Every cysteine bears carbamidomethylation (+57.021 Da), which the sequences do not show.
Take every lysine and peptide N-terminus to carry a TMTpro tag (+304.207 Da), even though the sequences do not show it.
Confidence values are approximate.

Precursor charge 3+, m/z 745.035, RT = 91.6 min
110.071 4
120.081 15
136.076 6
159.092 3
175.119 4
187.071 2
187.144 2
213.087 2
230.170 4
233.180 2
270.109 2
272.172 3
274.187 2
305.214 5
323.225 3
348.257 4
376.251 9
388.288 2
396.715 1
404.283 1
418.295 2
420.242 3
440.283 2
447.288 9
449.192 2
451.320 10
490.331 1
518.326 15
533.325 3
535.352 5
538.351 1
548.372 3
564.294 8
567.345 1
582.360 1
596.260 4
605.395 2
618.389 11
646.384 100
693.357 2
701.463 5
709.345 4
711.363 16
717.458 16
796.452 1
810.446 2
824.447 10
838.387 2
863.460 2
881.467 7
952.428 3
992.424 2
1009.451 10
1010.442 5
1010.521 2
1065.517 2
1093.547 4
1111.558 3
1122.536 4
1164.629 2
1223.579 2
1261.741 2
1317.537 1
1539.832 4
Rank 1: SGDFLGETIGNELFNCR - 99%
Mods: only the fixed ones
Elemental formula: C90[13C]7H150N24[15N]2O32S
Calculated mass: 2232.0806 Da
Backbone bonds with an ion: 13 of 16
Precursor neutral mass: 2232.083 Da
Order taken from the database: S1-D3, N15-C16
Annotated peaks:
120.08 → F immonium
175.12 → y1
305.21 → cleaved tag
449.19 → y3
564.29 → b3
596.26 → y4
693.36 → b4-H2O
709.35 → y5
711.36 → b4
796.45 → a5
824.45 → b5
838.39 → y6
863.46 → b6-H2O
881.47 → b6
952.43 → y7
992.42 → y8-NH3
1009.45 → y8
1093.55 → b8-H2O
1111.56 → b8
1122.54 → y9
1223.58 → y10

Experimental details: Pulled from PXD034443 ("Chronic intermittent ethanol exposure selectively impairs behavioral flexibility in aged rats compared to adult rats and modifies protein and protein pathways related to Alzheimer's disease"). Sample origin: Rattus norvegicus. Sample conditions: material: hippocampus; time: young adult (8 weeks old at start); tmt mix: ethanol gavage and water gavage rats; fraction: 24. The protease used was trypsin. Analysis was carried out on Q Exactive HF.